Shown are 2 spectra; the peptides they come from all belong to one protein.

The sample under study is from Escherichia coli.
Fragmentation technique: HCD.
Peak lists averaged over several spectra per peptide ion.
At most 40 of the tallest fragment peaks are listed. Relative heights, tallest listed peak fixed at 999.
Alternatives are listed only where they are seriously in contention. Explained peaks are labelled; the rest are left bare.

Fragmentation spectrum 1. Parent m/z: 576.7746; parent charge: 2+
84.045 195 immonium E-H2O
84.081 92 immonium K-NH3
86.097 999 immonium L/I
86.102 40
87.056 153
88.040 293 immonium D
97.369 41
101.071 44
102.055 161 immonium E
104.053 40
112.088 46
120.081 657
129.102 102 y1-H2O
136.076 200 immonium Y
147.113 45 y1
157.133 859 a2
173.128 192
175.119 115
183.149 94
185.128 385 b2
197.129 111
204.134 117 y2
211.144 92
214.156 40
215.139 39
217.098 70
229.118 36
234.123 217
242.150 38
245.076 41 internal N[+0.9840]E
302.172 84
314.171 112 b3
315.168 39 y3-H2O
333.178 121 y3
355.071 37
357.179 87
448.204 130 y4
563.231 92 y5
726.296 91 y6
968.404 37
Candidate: AIELYDN[+0.9840]EGK 99%

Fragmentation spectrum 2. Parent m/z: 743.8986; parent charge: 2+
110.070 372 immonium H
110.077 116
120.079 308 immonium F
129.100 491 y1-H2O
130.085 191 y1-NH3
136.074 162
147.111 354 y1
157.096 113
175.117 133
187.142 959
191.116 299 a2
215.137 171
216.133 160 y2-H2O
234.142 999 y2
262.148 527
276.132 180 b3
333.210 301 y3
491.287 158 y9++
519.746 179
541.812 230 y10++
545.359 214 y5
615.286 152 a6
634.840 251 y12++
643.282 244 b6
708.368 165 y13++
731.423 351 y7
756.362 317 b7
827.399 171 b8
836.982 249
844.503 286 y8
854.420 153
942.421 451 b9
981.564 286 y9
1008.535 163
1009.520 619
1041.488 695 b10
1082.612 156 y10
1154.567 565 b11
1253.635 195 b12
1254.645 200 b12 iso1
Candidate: AFGETHLADVLVSK 99%

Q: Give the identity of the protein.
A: Aminopeptidase N (pepN, P04825).

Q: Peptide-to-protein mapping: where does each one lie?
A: AIELYDNEGK (486-495), AFGETHLADVLVSK (689-702).

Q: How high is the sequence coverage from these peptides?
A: Together they cover 24 out of 870 residues (3%).